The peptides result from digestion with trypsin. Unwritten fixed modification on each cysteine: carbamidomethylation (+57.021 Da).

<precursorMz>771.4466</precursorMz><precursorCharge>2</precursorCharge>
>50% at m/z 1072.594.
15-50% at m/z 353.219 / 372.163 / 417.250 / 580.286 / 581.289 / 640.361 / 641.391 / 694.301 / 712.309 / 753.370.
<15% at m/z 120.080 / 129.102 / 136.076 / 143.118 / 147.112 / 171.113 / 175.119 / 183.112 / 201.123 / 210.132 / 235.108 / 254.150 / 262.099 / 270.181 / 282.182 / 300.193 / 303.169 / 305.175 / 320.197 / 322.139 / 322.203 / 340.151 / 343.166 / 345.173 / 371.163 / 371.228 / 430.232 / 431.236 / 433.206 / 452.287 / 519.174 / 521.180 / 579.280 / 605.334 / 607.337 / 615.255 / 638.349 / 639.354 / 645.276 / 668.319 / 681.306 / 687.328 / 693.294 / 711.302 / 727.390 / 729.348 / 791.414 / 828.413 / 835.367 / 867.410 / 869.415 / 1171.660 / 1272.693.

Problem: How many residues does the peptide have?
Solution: Its length is 14 residues.

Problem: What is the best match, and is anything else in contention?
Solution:
1) VAVTVPAIWPVYAR | 99%

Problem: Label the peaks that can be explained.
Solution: [(136.076, "imm Y"), (143.118, "a2"), (171.113, "b2"), (175.119, "y1"), (270.181, "b3"), (282.182, "internal PAI"), (300.193, "internal VTV"), (353.219, "b4-H2O"), (371.228, "b4"), (452.287, "b5-H2O"), (605.334, "y5"), (791.414, "y6"), (1072.594, "y9"), (1171.660, "y10")]

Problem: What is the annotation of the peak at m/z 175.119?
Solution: m/z 175.119 is due to y1, that is, the last residue (R), charge 1+.

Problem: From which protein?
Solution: Actin-like ATPase domain-containing protein (SMACR_05288, A0A8S8ZKZ6), residues 211 to 224.